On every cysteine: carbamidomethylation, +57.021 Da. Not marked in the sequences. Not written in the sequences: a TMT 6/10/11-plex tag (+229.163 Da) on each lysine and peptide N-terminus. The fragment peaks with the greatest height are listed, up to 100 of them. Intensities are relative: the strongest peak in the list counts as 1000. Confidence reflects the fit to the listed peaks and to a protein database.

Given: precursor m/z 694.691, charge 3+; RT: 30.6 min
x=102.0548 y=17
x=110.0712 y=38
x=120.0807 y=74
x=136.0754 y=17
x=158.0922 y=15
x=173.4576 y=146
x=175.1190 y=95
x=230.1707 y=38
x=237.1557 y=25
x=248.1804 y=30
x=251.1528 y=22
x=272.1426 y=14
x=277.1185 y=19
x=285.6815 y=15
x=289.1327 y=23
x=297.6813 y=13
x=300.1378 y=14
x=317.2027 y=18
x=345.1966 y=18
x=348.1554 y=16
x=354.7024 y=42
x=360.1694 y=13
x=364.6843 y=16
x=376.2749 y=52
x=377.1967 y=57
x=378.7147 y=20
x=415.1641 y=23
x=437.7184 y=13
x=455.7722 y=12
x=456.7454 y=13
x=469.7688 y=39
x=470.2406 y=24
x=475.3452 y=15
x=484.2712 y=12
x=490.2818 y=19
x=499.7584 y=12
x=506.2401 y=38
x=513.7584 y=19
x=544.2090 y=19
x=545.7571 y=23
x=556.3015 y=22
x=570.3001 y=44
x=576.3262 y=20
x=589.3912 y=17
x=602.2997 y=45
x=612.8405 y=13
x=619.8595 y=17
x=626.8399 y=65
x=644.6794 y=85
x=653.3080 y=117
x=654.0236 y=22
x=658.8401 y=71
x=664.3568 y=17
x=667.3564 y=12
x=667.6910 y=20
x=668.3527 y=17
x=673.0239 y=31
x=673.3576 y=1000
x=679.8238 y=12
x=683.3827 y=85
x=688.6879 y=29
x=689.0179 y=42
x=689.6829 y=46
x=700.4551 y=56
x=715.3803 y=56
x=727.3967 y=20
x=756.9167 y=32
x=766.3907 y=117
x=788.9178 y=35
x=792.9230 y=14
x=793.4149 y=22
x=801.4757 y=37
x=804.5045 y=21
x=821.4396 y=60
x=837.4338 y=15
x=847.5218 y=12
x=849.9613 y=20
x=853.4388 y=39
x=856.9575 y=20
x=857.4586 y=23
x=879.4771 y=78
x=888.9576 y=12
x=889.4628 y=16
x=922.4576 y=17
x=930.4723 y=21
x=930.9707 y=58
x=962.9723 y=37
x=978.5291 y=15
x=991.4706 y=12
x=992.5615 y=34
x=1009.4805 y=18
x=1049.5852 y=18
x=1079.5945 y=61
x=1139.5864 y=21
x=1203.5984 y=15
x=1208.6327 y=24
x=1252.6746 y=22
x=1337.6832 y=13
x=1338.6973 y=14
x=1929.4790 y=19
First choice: DRPM(+15.99)EESLLLFEAMR
Certainty: 0.99
Modified residues: oxidation on M4
Chemical formula: C87[13C]4H149N22[15N]O28S2
Theoretical neutral mass: 2081.0488 Da
Explained intensity: 57%
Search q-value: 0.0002
Protein: Glutamine--tRNA ligase (QARS1, P47897)
Residues: 377-391
Observed mass: 2081.051 Da
Residues the ladder does not order: P3-M4
Fragment matches: 102.0548 immonium E, 120.0807 immonium F, 158.0922 y1-NH3, 175.1190 y1, 230.1707 whole tag, 251.1528 b2 2+, 289.1327 y2-NH3, 317.2027 a1, 345.1966 b1, 348.1554 internal-FEA, 360.1694 y3-NH3, 364.6843 b4-NH3 2+, 377.1967 y3, 437.7184 b5 2+, 484.2712 b2-NH3, 506.2401 y4, 545.7571 b7 2+, 602.2997 b8 2+, 653.3080 y5, 658.8401 b9 2+, 673.3576 parent-CH4SO 3+, 688.6879 parent-H2O 3+, 689.0179 parent-NH3 3+, 715.3803 b10 2+, 766.3907 y6, 788.9178 b11 2+, 853.4388 b12 2+, 879.4771 y7, 888.9576 b13 2+, 889.4628 b13 2+ M+1, 992.5615 y8, 1079.5945 y9, 1139.5864 b8-CH4SO, 1203.5984 b8, 1208.6327 y10, 1252.6746 b9-CH4SO, 1337.6832 y11, 1338.6973 y11 M+1

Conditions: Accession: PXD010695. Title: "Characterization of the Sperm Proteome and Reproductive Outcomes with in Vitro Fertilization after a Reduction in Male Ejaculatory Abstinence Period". The origin of the sample is Homo sapiens. The proteins underwent trypsin digestion. The fragmentation method was HCD, and the measurements were made on Orbitrap Fusion.